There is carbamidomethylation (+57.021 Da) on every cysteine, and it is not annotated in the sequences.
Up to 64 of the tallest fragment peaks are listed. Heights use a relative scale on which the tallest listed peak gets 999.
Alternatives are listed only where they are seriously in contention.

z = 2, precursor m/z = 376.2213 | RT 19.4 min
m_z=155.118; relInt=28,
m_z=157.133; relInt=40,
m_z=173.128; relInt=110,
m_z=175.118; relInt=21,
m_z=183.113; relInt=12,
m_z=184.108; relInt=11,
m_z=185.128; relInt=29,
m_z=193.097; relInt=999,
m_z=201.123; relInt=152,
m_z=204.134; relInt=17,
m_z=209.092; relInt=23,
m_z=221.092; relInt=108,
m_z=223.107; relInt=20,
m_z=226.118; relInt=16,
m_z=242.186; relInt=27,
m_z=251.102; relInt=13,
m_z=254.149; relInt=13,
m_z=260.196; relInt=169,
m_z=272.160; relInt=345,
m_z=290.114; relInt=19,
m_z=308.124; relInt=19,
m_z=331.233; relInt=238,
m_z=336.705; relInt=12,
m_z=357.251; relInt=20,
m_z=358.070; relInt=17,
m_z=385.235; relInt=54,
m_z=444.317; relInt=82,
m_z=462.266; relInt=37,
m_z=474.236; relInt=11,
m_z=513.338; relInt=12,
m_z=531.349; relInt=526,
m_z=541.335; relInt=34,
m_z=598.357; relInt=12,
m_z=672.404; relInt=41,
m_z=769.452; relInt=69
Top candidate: GYSIALK
Match confidence: very strong, 98%
Other candidates: none
Modifications: none
Chemical formula: C35H58N8O10
Precursor error: +0.6 ppm
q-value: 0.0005
Source protein: Large ribosomal subunit protein bL32c (rpl32, Q3C1N8)
Residues: 24-30
Precursor neutral mass: 750.428 Da
Order not shown by the fragments: G1-Y2, L6-K7
Matched peaks:
260.196	y2
331.233	y3
444.317	y4
531.349	y5
221.092	b2
308.124	b3
242.186	y2-H2O
513.338	y5-H2O
290.114	b3-H2O
474.236	b5-H2O
193.097	a2
157.133	internal IA-CO
173.128	internal SI-CO
183.113	internal SI-H2O
185.128	internal IA
201.123	internal SI
223.107	internal YS-CO
251.102	internal YS
254.149	internal SIA-H2O
272.160	internal SIA

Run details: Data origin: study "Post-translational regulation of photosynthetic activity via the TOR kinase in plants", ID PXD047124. The sample was taken from Nicotiana benthamiana. Recorded for this sample: material: leaf; treatment: biotin labelling; time: 2 h; extract: streptavidin enrichment of biotinylated proteins. The protein sample was treated with trypsin for digestion. Fragmentation: HCD; instrument: Q Exactive.